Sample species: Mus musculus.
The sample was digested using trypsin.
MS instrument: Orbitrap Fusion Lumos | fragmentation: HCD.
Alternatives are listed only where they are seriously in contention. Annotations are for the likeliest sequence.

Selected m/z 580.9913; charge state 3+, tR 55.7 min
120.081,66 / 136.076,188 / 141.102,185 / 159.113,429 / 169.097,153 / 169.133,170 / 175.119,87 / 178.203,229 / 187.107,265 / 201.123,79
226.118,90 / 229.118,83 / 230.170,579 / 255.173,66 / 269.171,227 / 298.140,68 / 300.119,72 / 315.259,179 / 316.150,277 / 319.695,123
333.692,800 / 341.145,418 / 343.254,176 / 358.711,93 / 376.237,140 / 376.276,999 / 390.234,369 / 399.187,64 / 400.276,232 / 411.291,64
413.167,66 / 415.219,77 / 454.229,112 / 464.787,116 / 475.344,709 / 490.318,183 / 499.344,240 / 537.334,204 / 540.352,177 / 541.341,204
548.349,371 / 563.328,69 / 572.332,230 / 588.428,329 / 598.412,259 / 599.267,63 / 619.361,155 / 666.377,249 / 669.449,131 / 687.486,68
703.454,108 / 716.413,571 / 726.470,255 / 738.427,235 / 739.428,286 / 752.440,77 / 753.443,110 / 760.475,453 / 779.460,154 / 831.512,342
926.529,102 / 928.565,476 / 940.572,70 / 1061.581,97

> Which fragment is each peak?
376.276 (y1) | 475.344 (y2) | 230.170 (cleaved tag) | 928.565 (y7) | 760.475 (y5) | 159.113 (a2) | 341.145 (int. PAGD) | 831.512 (y6) | 588.428 (y3) | 316.150 (b3) | 187.107 (b2) | 169.097 (b2-H2O) | 464.787 (y7++) | 454.229 (int. PAGDL) | 703.454 (y4) | 226.118 (int. PAG) | 415.219 (b4) | 300.119 (int. SDP) | 298.140 (b3-H2O) | 399.187 (int. VSDP) | 599.267 (b6-H2O)

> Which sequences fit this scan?
SVEVSDPVPAGDLVK(+229.16) (high, 99%)